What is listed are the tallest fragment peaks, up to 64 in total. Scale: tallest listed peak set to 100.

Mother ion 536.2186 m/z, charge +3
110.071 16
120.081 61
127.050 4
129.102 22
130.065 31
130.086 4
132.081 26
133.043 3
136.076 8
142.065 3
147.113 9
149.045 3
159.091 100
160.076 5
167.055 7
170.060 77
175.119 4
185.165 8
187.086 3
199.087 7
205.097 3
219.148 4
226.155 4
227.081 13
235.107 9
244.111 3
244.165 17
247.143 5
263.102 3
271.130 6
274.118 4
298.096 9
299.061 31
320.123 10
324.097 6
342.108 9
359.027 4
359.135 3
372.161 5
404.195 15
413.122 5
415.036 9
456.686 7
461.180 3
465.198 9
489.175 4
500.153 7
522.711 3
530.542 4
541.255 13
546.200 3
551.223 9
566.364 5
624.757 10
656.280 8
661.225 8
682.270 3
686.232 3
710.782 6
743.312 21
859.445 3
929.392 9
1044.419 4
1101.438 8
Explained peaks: 110.071 [Imm-H] | 120.081 [Imm-F] | 129.102 [y1-18] | 130.086 [y1-17] | 133.043 [Imm-C(cam)] | 147.113 [y1] | 159.091 [Imm-W] | 205.097 [FG internal] | 226.155 [y2-18] | 235.107 [DF-28 internal] | 244.165 [y2] | 263.102 [DF internal] | 271.130 [y4^2] | 274.118 [WS internal] | 298.096 [HC[+57.0215] internal] | 320.123 [GDF internal] | 359.135 [b3] | 372.161 [y6^2] | 404.195 [y3] | 413.122 [DHC[+57.0215] internal] | 456.686 [y7-17^2] | 465.198 [y7^2] | 500.153 [SDHC[+57.0215] internal] | 522.711 [y8^2] | 530.542 [p-17^3] | 541.255 [y4] | 551.223 [y9^2] | 624.757 [y10^2] | 656.280 [y5] | 682.270 [y11^2] | 710.782 [y12^2] | 743.312 [y6] | 929.392 [y7] | 1044.419 [y8] | 1101.438 [y9]
Top hit: WGDFGDWSDHC[+57.0215]PK, 0.99
PTMs: carbamidomethylation on C11; Monoisotopic mass: 1605.6307 Da; Precursor mass error: +2.0 ppm; Share of listed intensity explained: 59%; Cleavages seen: 12 of 12; Protein match: Vitelline membrane outer layer protein 1 homolog (VMO1, Q7Z5L0); Position in protein: 159-171; Organism: Homo sapiens; Order not fixed by the main ion series: none

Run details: The sample analysed here came from Homo sapiens. Conditions of this sample: material: urine; clinical group: healthy; extract: protein fraction (ultrafiltration retentate, digested); fraction: fraction 7-9; method: LC-MS/MS, Q Exactive. Fragmentation | HCD.